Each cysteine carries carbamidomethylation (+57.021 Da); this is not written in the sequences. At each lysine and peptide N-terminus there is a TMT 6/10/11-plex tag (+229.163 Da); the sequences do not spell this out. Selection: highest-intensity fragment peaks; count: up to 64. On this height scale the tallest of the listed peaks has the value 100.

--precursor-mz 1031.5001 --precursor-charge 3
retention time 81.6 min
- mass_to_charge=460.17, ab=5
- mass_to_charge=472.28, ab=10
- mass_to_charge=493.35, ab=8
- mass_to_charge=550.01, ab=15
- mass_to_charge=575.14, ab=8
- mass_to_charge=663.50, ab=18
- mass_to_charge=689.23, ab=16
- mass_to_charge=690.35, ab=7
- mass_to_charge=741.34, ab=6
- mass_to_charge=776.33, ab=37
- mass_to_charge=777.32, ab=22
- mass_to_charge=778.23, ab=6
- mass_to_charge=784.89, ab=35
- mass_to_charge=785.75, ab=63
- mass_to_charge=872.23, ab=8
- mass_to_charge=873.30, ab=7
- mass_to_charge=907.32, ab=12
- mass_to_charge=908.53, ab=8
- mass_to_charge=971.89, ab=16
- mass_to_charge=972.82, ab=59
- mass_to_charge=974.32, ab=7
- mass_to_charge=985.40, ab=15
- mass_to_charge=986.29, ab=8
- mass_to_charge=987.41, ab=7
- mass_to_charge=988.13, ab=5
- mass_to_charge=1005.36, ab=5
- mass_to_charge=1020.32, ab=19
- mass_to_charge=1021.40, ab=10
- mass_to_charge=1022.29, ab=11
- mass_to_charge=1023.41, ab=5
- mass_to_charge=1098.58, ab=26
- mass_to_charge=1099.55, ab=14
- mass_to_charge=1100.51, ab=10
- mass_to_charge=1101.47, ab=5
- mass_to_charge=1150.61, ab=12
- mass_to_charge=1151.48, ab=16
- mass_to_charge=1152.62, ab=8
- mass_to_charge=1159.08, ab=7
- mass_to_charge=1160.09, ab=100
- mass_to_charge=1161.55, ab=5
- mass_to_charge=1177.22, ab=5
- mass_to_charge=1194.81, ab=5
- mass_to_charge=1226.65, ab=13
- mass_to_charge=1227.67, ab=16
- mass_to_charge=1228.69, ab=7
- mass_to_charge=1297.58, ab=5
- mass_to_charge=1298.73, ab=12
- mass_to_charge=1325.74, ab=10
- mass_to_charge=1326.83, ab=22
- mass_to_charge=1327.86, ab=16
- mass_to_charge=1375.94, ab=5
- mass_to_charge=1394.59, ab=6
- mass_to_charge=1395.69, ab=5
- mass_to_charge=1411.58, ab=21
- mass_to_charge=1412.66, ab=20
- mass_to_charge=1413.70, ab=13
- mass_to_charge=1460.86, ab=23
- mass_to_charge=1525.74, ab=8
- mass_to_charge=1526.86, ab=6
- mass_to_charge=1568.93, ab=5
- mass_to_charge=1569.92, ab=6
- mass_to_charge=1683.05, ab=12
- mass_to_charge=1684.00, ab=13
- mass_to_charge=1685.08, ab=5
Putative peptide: IEPGDMLLQVNEINFENMSNDDAVR - 99%
PTMs: only the fixed ones
Calculated monoisotopic mass: 3091.4793 Da
Intensity explained: 42%
Bonds covered: 16 of 24
Protein: Segment polarity protein dishevelled homolog DVL-3 (DVL3, Q92997)
Residues: 293-317
Neutral mass: 3091.478 Da
Order not shown by the fragments: I1-E2, P3-D5, M6-L7, N11-E12, D22-R25
Peak annotations:
- mass_to_charge=460.17, ab=5, assignment=y4+
- mass_to_charge=472.28, ab=10, assignment=b2+
- mass_to_charge=493.35, ab=8, assignment=b7++
- mass_to_charge=550.01, ab=15, assignment=b8++
- mass_to_charge=575.14, ab=8, assignment=y5+
- mass_to_charge=663.50, ab=18, assignment=b10++
- mass_to_charge=689.23, ab=16, assignment=y6+
- mass_to_charge=690.35, ab=7, assignment=y6+ isotope
- mass_to_charge=741.34, ab=6, assignment=b5+
- mass_to_charge=776.33, ab=37, assignment=y7+
- mass_to_charge=777.32, ab=22, assignment=y7+ isotope
- mass_to_charge=778.23, ab=6, assignment=?
- mass_to_charge=784.89, ab=35, assignment=b12++
- mass_to_charge=785.75, ab=63, assignment=?
- mass_to_charge=872.23, ab=8, assignment=?
- mass_to_charge=873.30, ab=7, assignment=?
- mass_to_charge=907.32, ab=12, assignment=y8+
- mass_to_charge=908.53, ab=8, assignment=?
- mass_to_charge=971.89, ab=16, assignment=b15++
- mass_to_charge=972.82, ab=59, assignment=?
- mass_to_charge=974.32, ab=7, assignment=?
- mass_to_charge=985.40, ab=15, assignment=b7+
- mass_to_charge=986.29, ab=8, assignment=b7+ isotope
- mass_to_charge=987.41, ab=7, assignment=?
- mass_to_charge=988.13, ab=5, assignment=?
- mass_to_charge=1005.36, ab=5, assignment=?
- mass_to_charge=1020.32, ab=19, assignment=?
- mass_to_charge=1021.40, ab=10, assignment=y9+
- mass_to_charge=1022.29, ab=11, assignment=?
- mass_to_charge=1023.41, ab=5, assignment=?
- mass_to_charge=1098.58, ab=26, assignment=b8+
- mass_to_charge=1099.55, ab=14, assignment=b8+ isotope
- mass_to_charge=1100.51, ab=10, assignment=?
- mass_to_charge=1101.47, ab=5, assignment=?
- mass_to_charge=1150.61, ab=12, assignment=?
- mass_to_charge=1151.48, ab=16, assignment=?
- mass_to_charge=1152.62, ab=8, assignment=?
- mass_to_charge=1159.08, ab=7, assignment=b18++
- mass_to_charge=1160.09, ab=100, assignment=?
- mass_to_charge=1161.55, ab=5, assignment=?
- mass_to_charge=1177.22, ab=5, assignment=?
- mass_to_charge=1194.81, ab=5, assignment=?
- mass_to_charge=1226.65, ab=13, assignment=b9+
- mass_to_charge=1227.67, ab=16, assignment=?
- mass_to_charge=1228.69, ab=7, assignment=?
- mass_to_charge=1297.58, ab=5, assignment=y11+
- mass_to_charge=1298.73, ab=12, assignment=?
- mass_to_charge=1325.74, ab=10, assignment=b10+
- mass_to_charge=1326.83, ab=22, assignment=?
- mass_to_charge=1327.86, ab=16, assignment=?
- mass_to_charge=1375.94, ab=5, assignment=?
- mass_to_charge=1394.59, ab=6, assignment=y12-NH3+
- mass_to_charge=1395.69, ab=5, assignment=y12-NH3+ isotope
- mass_to_charge=1411.58, ab=21, assignment=y12+
- mass_to_charge=1412.66, ab=20, assignment=y12+ isotope
- mass_to_charge=1413.70, ab=13, assignment=?
- mass_to_charge=1460.86, ab=23, assignment=?
- mass_to_charge=1525.74, ab=8, assignment=?
- mass_to_charge=1526.86, ab=6, assignment=?
- mass_to_charge=1568.93, ab=5, assignment=b12+
- mass_to_charge=1569.92, ab=6, assignment=b12+ isotope
- mass_to_charge=1683.05, ab=12, assignment=?
- mass_to_charge=1684.00, ab=13, assignment=?
- mass_to_charge=1685.08, ab=5, assignment=?

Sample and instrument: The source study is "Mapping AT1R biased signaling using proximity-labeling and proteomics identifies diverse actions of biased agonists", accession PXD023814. Source organism: Homo sapiens. Sample conditions: material: cells (streptavidin-enriched proximity-labeled proteins); genotype: doxycycline-inducible AT1R-APEX overexpression; extract: biotin-streptavidin enrichment; method: TMT multiplexed labeling, Orbitrap. Protein digestion was performed with trypsin. The data were collected using CID fragmentation. Fragment m/z values are accurate only to about 0.5.